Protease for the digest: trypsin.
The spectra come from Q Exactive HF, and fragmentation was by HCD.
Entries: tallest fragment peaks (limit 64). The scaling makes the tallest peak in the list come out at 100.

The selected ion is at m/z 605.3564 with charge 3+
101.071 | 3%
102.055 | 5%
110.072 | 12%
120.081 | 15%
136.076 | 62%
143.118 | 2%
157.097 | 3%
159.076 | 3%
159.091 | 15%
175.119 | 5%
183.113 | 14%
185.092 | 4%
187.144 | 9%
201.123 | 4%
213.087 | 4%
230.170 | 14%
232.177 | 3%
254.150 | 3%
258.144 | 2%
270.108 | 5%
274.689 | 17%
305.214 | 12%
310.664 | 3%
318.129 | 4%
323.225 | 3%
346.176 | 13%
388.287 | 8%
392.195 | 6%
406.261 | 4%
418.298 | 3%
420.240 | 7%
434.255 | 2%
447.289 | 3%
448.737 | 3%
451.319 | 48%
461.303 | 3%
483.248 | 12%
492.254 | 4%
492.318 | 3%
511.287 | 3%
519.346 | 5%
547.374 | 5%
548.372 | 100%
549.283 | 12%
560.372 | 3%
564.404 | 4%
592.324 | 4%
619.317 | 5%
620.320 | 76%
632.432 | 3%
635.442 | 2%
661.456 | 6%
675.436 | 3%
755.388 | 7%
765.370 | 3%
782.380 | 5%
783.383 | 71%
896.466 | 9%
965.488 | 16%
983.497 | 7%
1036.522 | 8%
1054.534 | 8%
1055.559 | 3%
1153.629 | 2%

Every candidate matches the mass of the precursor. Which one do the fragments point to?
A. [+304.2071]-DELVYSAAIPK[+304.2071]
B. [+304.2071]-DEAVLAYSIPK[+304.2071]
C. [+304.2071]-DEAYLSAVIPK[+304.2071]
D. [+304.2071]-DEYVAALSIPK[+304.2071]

Best fit: C
Match counts for b and y ions: 7 for A, 8 for B, 11 for C and 7 for D.

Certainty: 99%
Explained peaks: 102.055: E immonium, 136.076: Y immonium, 159.076: SA internal, 183.113: LS-H2O internal, 201.123: LS internal, 258.144: SAV internal, 274.689: y2++, 305.214: cleaved tag, 420.240: b1, 451.319: y1, 548.372: y2, 549.283: b2, 592.324: a3, 620.320: b3, 661.456: y3, 755.388: a4, 765.370: b4-H2O, 783.383: b4, 896.466: b5, 965.488: b6-H2O, 983.497: b6, 1036.522: b7-H2O, 1054.534: b7